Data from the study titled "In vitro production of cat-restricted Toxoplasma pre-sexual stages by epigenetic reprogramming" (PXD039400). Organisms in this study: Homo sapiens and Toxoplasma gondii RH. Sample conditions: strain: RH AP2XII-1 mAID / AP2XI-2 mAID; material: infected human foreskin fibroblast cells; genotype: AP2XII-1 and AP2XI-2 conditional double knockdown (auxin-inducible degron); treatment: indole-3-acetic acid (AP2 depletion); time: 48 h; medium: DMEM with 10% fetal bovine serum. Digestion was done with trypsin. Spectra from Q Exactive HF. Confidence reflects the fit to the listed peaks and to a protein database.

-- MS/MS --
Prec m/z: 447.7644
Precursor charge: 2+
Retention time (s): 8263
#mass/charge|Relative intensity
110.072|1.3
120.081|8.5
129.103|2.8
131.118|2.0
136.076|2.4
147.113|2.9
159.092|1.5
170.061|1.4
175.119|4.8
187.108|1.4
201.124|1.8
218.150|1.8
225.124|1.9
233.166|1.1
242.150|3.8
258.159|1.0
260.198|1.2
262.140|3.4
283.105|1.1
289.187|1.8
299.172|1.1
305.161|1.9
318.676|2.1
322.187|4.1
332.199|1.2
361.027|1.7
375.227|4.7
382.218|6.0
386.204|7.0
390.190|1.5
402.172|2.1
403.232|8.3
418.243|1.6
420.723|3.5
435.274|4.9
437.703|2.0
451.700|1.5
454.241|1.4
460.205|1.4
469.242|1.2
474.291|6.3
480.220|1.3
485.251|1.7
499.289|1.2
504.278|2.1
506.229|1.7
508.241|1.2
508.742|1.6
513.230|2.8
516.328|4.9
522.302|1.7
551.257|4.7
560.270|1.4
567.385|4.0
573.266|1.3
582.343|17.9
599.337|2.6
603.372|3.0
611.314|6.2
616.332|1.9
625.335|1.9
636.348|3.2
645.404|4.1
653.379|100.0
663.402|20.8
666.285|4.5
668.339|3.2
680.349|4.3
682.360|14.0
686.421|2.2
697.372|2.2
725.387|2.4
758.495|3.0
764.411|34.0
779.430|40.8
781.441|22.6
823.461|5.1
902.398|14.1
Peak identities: 120.081 = Imm-F, 175.119 = y1, 225.124 = b2-NH3, 242.150 = b2, 305.161 = y2-NH3, 318.676 = y5-NH3^2+, 322.187 = y2, 332.199 = int(AFL), 418.243 = y3-NH3, 435.274 = y3, 582.343 = y4, 636.348 = y5-NH3, 653.379 = y5, 764.411 = y6-NH3, 781.441 = y6
Top hit: LQAFLFR
Assignment confidence: 0.99
Also possible: none found
Mass error: +2.1 ppm
Share of listed intensity explained: 46%
Bonds covered: 6 of 6
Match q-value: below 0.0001
Source protein: U3 small nucleolar RNA-associated protein 6 protein (BN1205_056780, B9QIX5)
Measured neutral mass: 893.514 Da
Order not shown by the fragments: none